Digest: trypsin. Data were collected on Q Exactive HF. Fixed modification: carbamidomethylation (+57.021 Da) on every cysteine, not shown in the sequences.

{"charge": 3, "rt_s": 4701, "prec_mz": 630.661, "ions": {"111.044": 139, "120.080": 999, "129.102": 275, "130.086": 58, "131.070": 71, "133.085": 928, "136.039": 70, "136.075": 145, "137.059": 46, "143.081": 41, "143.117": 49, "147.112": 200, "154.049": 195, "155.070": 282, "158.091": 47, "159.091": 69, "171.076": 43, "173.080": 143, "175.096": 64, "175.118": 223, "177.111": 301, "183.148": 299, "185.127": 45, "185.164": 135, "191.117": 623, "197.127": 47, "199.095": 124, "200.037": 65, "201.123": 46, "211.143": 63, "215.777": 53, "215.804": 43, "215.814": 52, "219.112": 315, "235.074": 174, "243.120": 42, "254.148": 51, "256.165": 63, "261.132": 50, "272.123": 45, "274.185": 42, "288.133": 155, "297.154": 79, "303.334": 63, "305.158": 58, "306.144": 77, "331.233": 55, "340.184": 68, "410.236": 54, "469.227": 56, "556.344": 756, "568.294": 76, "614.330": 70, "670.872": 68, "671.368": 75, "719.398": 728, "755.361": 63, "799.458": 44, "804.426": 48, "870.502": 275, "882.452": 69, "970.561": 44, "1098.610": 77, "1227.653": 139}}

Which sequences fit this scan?
FASM(ox)PIEEVAKDPQALK
Posterior probability: 99%

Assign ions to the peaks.
120.08	Imm-F
556.34	y_5+
719.40	y_13++
191.12	a_2+
219.11	b_2+
183.15	int PI-CO
870.50	y_8+
129.10	y_1-H2O+
147.11	y_1+
235.07	int SM(ox)
288.13	b_3-H2O+
1227.65	y_11+
297.15	int PQA
306.14	b_3+
1098.61	y_10+
568.29	int PIEEV
671.37	y_6+
614.33	y_11++
670.87	y_12++
340.18	int PIE
211.14	int PI
130.09	y_1-NH3+
469.23	int PIEE
331.23	y_3+
410.24	int PQAL
185.13	int AL
799.46	y_7+

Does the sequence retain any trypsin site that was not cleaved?
1, after K11.

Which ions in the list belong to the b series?
b2 and b3.